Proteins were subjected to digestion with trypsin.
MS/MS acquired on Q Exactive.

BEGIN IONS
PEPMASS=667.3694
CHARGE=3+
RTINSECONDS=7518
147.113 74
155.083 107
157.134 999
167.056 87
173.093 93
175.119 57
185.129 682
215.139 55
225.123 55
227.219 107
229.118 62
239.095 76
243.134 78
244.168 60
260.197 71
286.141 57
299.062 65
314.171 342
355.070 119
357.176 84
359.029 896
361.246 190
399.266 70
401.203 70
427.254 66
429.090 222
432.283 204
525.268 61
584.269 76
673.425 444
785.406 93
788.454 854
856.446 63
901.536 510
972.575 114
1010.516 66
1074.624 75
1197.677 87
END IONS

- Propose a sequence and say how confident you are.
  - ALELGTEAAATAIDGAIATLK	high, 99%

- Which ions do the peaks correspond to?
  147.113 = y1; 260.197 = y2; 361.246 = y3; 432.283 = y4; 673.425 = y7; 788.454 = y8; 901.536 = y9; 972.575 = y10; 185.129 = b2; 314.171 = b3; 427.254 = b4; 785.406 = b8; 856.446 = b9; 1197.677 = y13-H2O; 1010.516 = b11-H2O; 157.134 = a2; 155.083 = AT-H2O internal; 173.093 = AT internal; 215.139 = TL internal; 225.123 = LE-H2O internal; 229.118 = ID internal; 243.134 = LE internal; 286.141 = IDG internal; 357.176 = AIDG internal; 401.203 = ELGT internal

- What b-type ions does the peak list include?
  b2, b3, b4, b8 and b9.

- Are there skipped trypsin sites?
  No.